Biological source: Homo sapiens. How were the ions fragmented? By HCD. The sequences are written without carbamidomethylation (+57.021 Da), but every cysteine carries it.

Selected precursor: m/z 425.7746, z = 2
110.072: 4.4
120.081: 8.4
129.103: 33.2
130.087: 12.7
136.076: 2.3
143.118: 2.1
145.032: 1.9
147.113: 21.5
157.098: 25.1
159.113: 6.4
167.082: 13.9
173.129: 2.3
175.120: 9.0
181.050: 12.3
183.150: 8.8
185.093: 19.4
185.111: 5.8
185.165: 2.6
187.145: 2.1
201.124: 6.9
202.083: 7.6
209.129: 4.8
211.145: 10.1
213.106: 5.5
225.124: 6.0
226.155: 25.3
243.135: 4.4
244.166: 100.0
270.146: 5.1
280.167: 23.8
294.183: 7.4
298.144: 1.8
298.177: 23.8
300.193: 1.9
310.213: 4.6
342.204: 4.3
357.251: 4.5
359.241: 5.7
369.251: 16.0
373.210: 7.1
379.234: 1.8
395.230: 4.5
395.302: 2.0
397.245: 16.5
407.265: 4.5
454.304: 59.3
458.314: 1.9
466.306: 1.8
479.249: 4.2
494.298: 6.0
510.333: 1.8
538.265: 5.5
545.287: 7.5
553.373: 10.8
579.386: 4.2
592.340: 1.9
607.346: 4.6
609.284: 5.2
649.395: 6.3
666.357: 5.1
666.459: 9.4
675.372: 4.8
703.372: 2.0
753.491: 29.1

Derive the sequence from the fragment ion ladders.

Neutral precursor mass: 849.535 Da, from m/z 425.7746 at charge 2+.

Starting from water plus a proton (19.018), the y series reads from the C-terminus:
y1 147.113: +128.095 = K
y2 244.166: +97.053 = P
y3 357.251: +113.085 = L/I
y4 454.304: +97.053 = P
y5 553.373: +99.069 = V
y6 666.459: +113.086 = L/I
y7 753.491: +87.032 = S
End of the y ladder to MH+: 97.05 = P

b-ion ladder, read starting at the N-terminus, from a single proton (1.007):
b2 185.093: +184.086 = a gap (could be P + S, in either order)
b3 298.177: +113.084 = L/I
b4 397.245: +99.068 = V
b5 494.298: +97.053 = P
MH+ less water exceeds the last b ion by 338.23, corresponding to a gap, left open

The spectrum matches PSLVPLPK, whose calculated mass is 849.532 Da. The ladders do not distinguish L from I.

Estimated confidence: 0.99
Annotated peaks:
129.103	y1-H2O
130.087	y1-NH3
147.113	y1
157.098	a2
167.082	b2-H2O
173.129	int. SL-CO
183.150	int. PL-CO
185.093	b2
201.124	int. SL
211.145	int. PL
226.155	y2-H2O
244.166	y2
280.167	b3-H2O
298.177	b3
300.193	int. SLV
310.213	int. LVP
357.251	y3
369.251	a4
379.234	b4-H2O
397.245	b4
407.265	int. VPLP
454.304	y4
466.306	a5
494.298	b5
553.373	y5
666.459	y6
753.491	y7